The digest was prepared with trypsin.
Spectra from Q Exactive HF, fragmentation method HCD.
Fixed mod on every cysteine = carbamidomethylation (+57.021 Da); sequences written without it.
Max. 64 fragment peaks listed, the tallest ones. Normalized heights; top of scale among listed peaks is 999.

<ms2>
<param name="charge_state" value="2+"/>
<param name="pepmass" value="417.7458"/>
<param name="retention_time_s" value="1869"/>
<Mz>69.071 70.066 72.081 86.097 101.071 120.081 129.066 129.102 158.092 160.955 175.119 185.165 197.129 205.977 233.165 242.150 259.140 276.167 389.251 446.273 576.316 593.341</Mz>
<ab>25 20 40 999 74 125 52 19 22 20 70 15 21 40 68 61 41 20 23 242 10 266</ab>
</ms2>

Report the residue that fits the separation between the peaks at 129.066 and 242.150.
Observed 113.084, residue mass 113.084, matched to leucine or isoleucine (L/I).

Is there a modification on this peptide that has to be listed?
None.

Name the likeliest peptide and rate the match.
GAIFGLTR - high

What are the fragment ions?
86.10 L/I immonium, 593.34 y5, 446.27 y4, 120.08 F immonium, 101.07 a2, 175.12 y1, 242.15 b3, 129.07 b2, 259.14 y2-NH3, 389.25 y3, 158.09 y1-NH3, 276.17 y2, 576.32 y5-NH3